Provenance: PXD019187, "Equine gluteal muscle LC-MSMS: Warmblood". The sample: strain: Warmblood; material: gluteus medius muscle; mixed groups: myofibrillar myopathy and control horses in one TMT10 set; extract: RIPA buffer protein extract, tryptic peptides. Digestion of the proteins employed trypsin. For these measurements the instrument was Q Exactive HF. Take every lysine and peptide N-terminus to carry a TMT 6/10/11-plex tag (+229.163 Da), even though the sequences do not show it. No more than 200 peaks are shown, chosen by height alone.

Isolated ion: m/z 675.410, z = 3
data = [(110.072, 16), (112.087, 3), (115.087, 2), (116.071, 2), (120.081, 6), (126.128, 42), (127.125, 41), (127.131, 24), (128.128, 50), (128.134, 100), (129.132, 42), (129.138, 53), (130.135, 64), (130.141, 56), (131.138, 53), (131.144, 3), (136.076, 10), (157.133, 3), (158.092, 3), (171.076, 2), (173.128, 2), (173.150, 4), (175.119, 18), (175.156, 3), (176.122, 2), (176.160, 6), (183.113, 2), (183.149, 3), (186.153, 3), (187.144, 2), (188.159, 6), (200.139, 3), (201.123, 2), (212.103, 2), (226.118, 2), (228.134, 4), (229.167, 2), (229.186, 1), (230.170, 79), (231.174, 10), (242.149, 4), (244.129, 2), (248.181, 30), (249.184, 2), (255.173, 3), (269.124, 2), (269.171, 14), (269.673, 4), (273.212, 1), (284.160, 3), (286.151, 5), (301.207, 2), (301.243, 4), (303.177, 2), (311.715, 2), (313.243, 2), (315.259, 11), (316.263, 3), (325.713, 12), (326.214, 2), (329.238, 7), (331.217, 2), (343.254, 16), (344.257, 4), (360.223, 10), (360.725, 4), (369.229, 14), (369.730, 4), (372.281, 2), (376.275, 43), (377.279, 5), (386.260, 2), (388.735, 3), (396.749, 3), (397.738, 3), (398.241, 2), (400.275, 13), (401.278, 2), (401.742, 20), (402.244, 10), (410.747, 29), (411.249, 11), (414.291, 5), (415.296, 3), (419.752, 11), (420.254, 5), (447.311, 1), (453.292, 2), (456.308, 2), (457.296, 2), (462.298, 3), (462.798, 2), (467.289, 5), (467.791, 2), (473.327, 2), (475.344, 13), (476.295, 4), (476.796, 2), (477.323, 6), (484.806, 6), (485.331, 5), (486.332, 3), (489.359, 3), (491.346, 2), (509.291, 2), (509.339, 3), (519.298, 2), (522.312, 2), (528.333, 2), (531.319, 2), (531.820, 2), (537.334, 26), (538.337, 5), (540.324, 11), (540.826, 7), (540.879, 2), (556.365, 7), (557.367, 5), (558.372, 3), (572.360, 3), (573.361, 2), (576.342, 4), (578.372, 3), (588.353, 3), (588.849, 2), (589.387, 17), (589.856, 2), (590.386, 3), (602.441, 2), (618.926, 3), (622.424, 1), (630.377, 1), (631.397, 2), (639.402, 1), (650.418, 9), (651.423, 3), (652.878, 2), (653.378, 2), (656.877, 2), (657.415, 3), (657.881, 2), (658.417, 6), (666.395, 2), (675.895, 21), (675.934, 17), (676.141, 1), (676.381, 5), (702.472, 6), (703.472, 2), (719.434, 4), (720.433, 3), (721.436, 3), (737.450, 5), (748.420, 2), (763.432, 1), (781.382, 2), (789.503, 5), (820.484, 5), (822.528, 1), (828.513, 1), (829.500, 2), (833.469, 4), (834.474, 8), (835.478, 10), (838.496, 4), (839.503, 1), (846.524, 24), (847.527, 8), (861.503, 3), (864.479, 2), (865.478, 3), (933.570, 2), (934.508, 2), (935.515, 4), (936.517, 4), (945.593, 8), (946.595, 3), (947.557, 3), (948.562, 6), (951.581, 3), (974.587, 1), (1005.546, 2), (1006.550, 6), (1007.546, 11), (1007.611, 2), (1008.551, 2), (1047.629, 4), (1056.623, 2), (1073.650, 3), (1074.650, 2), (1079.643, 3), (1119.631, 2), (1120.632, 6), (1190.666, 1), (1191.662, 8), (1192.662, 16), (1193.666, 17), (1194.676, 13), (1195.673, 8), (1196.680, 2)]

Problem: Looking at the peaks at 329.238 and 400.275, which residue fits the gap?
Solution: Between the peaks lies a gap of 71.037, matching alanine (A), for which the residue mass is 71.037.

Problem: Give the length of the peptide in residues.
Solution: The peptide is 15 residues long.

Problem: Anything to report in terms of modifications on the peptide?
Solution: No modification to report.

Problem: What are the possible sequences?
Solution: VAHLSTLQVGSLNVK
How sure: 99%

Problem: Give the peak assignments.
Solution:
imm H: 110.072
tag reporter: 126.128
tag reporter: 127.125
tag reporter: 127.131
tag reporter: 128.128
tag reporter: 128.134
tag reporter: 129.132
tag reporter: 129.138
tag reporter: 130.135
tag reporter: 130.141
tag reporter: 131.138
tag reporter: 131.144
internal LS-CO: 173.128
internal LS-H2O: 183.113
internal QV-CO: 200.139
internal LS: 201.123
internal VGS-H2O: 226.118
internal QV: 228.134
intact tag: 230.170
intact tag+i: 231.174
internal LQ: 242.149
internal VGS: 244.129
b3²⁺: 269.171
b3²⁺+i: 269.673
a1: 301.243
b4²⁺: 325.713
b4²⁺+i: 326.214
b1: 329.238
b5-H2O²⁺: 360.223
b5-H2O²⁺+i: 360.725
b5²⁺: 369.229
b5²⁺+i: 369.730
a2: 372.281
y1: 376.275
y1+i: 377.279
internal LQVG: 398.241
b2: 400.275
b2+i: 401.278
b6-H2O²⁺: 410.747
b6-H2O²⁺+i: 411.249
b6²⁺: 419.752
b6²⁺+i: 420.254
b7-H2O²⁺: 467.289
b7-H2O²⁺+i: 467.791
y2: 475.344
b7²⁺: 476.295
b7²⁺+i: 476.796
a3: 509.339
b8-H2O²⁺: 531.319
b8-H2O²⁺+i: 531.820
b3: 537.334
b3+i: 538.337
b8²⁺: 540.324
b8²⁺+i: 540.826
y3-NH3: 572.360
y3-NH3+i: 573.361
y3: 589.387
y3+i: 590.386
a4: 622.424
b4: 650.418
b4+i: 651.423
b11-H2O²⁺: 652.878
b11-NH3²⁺: 653.378
y4: 702.472
y4+i: 703.472
b5-H2O: 719.434
b5-H2O+i: 720.433
b5-H2O+2i: 721.436
b5: 737.450
y5: 789.503
b6-H2O: 820.484
y6-H2O: 828.513
y6-NH3: 829.500
b6: 838.496
b6+i: 839.503
y6: 846.524
y6+i: 847.527
b7-H2O: 933.570
y7: 945.593
y7+i: 946.595
b7: 951.581
y8-NH3: 1056.623
y8: 1073.650
y8+i: 1074.650
b8: 1079.643
Further peaks fit a co-eluting peptide: LAAAYNLVQR, 2+, precursor 674.40. Ions: y1 175.119, y2 303.177, y3 402.244, b2 414.291, b3 485.331, b4 556.365, b6 833.469, y8 934.508, y9 1005.546